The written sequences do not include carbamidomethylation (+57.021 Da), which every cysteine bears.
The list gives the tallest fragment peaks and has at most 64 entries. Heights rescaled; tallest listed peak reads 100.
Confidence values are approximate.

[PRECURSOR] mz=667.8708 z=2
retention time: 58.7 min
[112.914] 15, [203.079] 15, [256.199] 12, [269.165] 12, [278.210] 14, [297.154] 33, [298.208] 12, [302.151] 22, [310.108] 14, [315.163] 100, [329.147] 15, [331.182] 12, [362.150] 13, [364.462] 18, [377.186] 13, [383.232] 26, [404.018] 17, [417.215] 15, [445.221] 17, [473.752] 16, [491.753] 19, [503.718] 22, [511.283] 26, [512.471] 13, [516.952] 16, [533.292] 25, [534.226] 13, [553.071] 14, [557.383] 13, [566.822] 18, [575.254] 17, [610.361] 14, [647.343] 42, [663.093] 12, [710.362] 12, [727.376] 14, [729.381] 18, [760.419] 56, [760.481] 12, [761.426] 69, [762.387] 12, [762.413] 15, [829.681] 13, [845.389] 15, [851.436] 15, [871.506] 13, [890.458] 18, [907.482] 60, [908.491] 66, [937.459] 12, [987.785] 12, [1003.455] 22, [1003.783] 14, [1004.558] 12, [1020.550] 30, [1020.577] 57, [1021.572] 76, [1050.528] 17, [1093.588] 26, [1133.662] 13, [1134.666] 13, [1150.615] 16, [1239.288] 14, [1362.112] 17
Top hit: NSILFLNSLDAK [high]
Elemental formula: C60H99N15O19
Error: +2.2 ppm
Protein's organism: Homo sapiens
Observed mass: 1333.727 Da
Assigned peaks:
y5 533.29
y6 647.34
y7 760.42
y8 907.48
y9 1020.58
y10 1133.66
b3 315.16
y8-NH3 890.46
b3-H2O 297.15
y8 M+1 908.49
y10 M+1 1134.67

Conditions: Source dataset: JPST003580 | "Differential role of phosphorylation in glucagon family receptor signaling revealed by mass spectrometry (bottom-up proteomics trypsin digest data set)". The sample was prepared from Homo sapiens. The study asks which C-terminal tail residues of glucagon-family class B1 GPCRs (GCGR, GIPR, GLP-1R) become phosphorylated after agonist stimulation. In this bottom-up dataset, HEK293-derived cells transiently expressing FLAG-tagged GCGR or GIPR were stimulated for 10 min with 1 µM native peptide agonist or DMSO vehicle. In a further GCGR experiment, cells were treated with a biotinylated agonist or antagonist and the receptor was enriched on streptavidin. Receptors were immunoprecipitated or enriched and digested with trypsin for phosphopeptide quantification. Digestion of the proteins employed trypsin.